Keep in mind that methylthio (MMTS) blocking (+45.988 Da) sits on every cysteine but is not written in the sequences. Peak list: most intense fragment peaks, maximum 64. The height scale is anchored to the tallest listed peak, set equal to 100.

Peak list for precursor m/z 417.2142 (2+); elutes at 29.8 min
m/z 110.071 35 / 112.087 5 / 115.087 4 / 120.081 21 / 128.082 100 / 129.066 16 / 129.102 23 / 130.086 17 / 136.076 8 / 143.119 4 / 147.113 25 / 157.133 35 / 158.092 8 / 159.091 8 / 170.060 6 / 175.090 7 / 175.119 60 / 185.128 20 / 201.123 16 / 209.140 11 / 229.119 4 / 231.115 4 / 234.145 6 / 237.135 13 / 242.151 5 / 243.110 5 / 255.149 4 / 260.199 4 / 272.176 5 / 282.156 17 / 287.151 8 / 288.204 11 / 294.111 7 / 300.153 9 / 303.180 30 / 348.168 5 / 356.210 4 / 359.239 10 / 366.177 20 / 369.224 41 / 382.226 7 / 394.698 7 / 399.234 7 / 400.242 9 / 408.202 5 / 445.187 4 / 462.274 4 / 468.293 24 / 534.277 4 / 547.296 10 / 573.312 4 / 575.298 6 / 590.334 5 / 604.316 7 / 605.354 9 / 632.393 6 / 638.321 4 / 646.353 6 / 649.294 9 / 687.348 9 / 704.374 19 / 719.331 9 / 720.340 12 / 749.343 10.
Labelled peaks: y1 (175.12); a2 (157.13); b2 (185.13); y6 (720.34); y2 (288.20); b3 (300.15); y5 (649.29); y1-NH3 (158.09); immonium R-NH3 (112.09); precursor-H2O^2 (408.20); y4 (534.28)
ID: LADMDLR
Posterior probability: 90%
Mods: none | Chemical formula: C34H60N10O12S | Calculated mass: 832.4113 Da | Matched intensity: 21% | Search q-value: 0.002

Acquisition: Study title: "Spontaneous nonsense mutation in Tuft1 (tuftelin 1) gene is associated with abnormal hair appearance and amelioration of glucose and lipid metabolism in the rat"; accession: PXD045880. This sample is of Rattus norvegicus origin. Conditions of this sample: strain: BXH6 recombinant inbred; material: liver; genotype: Tuft1 nonsense mutant. Proteolytic enzyme: trypsin. The measurements used Orbitrap Exploris 480 as the mass spectrometer and HCD for fragmentation.